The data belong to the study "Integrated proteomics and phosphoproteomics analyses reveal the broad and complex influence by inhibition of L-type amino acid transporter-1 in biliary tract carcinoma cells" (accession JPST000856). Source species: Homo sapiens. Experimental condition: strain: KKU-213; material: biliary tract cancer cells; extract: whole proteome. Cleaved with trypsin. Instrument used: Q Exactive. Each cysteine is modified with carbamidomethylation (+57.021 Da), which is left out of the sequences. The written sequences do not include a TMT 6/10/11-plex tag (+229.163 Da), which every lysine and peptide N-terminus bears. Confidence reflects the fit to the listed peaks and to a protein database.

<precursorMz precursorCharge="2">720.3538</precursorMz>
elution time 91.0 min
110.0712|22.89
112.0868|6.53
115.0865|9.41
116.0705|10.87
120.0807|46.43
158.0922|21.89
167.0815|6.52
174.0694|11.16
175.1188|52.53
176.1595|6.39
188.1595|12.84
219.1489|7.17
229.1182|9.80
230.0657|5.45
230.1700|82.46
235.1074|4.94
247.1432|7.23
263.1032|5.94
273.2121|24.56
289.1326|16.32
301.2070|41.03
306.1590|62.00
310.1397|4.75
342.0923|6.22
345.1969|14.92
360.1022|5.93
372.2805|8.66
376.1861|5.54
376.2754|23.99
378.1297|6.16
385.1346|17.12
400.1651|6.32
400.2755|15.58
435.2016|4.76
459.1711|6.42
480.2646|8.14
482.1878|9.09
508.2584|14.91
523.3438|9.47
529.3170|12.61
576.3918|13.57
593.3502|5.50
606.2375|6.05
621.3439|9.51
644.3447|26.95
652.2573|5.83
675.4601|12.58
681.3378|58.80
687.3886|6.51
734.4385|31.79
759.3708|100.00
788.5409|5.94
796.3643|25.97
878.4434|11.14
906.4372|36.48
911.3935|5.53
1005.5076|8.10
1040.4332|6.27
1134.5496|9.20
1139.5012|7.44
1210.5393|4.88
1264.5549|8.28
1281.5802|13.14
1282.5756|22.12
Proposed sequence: AVEDDFVEMR - high, 99%
Mass error: -2.4 ppm | From protein: Mini-chromosome maintenance complex-binding protein (MCMBP, Q9BTE3) | Location: 572-581 | Taxon: Homo sapiens | Residues the ladder does not order: none
Identified fragments: 112.0868 -> imm. R-NH3, 120.0807 -> imm. F, 158.0922 -> y1-NH3, 175.1188 -> y1, 219.1489 -> int FV-CO, 229.1182 -> int VE, 230.1700 -> whole tag, 235.1074 -> int DF-CO, 247.1432 -> int FV, 263.1032 -> int DF, 273.2121 -> a1, 289.1326 -> y2-NH3, 301.2070 -> b1, 306.1590 -> y2, 342.0923 -> int EDD-H2O, 360.1022 -> int EDD, 372.2805 -> a2, 376.1861 -> int FVE, 378.1297 -> int DDF, 400.2755 -> b2, 435.2016 -> y3, 459.1711 -> int VEDD, 529.3170 -> b3, 644.3447 -> b4, 681.3378 -> y5, 759.3708 -> b5, 796.3643 -> y6, 878.4434 -> a6, 906.4372 -> b6, 911.3935 -> y7, 1005.5076 -> b7, 1040.4332 -> y8, 1134.5496 -> b8, 1139.5012 -> y9